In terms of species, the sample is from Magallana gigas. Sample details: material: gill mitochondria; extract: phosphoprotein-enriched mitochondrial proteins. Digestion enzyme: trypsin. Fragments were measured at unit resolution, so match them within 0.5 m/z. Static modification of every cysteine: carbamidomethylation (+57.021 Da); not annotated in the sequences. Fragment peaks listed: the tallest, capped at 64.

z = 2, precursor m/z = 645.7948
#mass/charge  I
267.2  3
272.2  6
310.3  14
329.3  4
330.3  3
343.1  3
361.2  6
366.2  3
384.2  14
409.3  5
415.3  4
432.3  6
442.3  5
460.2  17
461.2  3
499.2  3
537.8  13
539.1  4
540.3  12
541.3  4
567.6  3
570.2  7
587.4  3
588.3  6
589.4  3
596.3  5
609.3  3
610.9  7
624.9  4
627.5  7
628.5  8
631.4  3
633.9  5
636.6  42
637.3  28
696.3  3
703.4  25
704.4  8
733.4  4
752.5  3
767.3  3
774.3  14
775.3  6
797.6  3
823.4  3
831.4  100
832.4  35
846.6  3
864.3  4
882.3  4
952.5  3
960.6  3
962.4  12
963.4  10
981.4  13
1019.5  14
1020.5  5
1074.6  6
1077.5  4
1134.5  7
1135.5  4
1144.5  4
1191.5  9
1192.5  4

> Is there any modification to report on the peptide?
No, none.

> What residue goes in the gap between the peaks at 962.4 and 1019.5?
The interval measures 57.1 and matches glycine (G), residue mass 57.0.

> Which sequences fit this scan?
VGDGMGAYMVYK (99%)

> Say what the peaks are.
mz,ion
272.2,b3
310.3,y2
329.3,b4
409.3,y3
432.3,a5
442.3,b5-H2O
460.2,b5
461.2,b5 M+1
499.2,b6-H2O
540.3,y4
541.3,y4 M+1
570.2,b7-H2O
588.3,b7
589.4,b7 M+1
596.3,y11^2
636.6,prec-H2O^2
703.4,y5
704.4,y5 M+1
733.4,b8-H2O
774.3,y6
775.3,y6 M+1
831.4,y7
832.4,y7 M+1
864.3,b9-H2O
882.3,b9
962.4,y8
981.4,b10
1019.5,y9
1020.5,y9 M+1
1134.5,y10
1135.5,y10 M+1
1144.5,b11
1191.5,y11
1192.5,y11 M+1

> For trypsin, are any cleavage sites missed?
None were missed.